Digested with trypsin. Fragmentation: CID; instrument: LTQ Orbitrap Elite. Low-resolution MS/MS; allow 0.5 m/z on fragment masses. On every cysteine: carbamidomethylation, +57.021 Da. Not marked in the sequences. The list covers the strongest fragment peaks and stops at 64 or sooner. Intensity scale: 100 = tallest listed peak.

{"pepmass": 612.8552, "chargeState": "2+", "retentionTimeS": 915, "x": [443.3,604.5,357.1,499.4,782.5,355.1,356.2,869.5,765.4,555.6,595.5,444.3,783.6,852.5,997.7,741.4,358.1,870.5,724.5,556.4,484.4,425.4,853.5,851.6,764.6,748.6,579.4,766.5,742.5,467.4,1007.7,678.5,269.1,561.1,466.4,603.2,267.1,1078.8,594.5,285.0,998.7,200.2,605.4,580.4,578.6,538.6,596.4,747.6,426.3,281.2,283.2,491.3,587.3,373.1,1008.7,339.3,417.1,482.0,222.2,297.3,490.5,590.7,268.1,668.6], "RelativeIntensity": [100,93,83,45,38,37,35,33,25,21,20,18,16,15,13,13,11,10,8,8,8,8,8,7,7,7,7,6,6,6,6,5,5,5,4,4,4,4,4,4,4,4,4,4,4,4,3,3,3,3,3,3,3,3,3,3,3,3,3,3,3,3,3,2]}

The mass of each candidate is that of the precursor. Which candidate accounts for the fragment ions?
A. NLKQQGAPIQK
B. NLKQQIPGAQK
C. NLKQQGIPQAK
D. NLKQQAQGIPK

Best fit: C
b and y ions that find a matching peak: 9 for A, 8 for B, 12 for C and 10 for D.

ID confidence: 0.99
What each peak is:
443.3 y4
556.4 y5
741.4 y7
869.5 y8
997.7 y9
499.4 y9^2
484.4 b4
782.5 b7
1007.7 b9
1078.8 b10
425.4 y4-H2O
724.5 y7-NH3
852.5 y8-NH3
339.3 b3-NH3
466.4 b4-H2O
467.4 b4-NH3
765.4 b7-NH3
595.5 b5-NH3 or y6-H2O
444.3 y4 M+1
742.5 y7 M+1
766.5 b7-NH3 M+1
783.6 b7 M+1
853.5 y8-NH3 M+1
870.5 y8 M+1
998.7 y9 M+1
1008.7 b9 M+1